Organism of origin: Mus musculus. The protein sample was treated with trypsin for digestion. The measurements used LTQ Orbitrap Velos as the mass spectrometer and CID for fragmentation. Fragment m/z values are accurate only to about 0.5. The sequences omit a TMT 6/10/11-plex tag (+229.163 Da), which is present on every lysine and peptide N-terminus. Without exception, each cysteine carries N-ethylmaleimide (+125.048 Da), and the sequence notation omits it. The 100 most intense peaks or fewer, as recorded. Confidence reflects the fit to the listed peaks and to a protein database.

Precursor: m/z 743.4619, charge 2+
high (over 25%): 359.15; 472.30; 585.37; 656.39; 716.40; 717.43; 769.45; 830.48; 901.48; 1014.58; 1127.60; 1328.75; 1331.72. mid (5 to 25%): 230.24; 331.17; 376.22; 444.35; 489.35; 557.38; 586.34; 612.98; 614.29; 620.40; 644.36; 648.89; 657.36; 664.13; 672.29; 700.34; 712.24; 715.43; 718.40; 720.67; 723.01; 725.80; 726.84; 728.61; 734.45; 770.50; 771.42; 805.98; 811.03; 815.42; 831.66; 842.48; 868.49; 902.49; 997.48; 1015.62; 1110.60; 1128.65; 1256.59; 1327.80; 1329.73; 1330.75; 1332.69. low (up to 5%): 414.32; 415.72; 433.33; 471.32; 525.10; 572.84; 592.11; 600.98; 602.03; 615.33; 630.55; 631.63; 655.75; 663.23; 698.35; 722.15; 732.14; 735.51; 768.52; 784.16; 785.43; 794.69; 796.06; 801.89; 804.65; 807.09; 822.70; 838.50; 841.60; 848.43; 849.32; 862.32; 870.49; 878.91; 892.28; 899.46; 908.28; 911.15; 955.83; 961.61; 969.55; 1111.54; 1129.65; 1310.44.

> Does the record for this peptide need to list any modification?
Modifications to report: none.

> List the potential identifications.
ELLALCLK
Probability correct: 99%

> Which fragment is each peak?
y5 901.48; b4 656.39; b3 585.37; y4 830.48; y6 1014.58; b2 472.30; y7 1127.60; b5 769.45; b1 359.15; y1 376.22; b6 997.48; y2 489.35; b7 1110.60; precursor-H2O²⁺ 734.45; y7+i 1128.65; b4+i 657.36; a1 331.17; a2 444.35; y4+i 831.66; a3 557.38; y5+i 902.49; b3+i 586.34; y3-NH3 700.34; y6+i 1015.62; b5+i 770.50; a6 969.55; b7+i 1111.54; y2-H2O 471.32; y4²⁺ 415.72

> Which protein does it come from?
60S ribosomal export protein NMD3 (Nmd3, Q99L48), residues 77 to 84.

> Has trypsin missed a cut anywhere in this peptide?
No.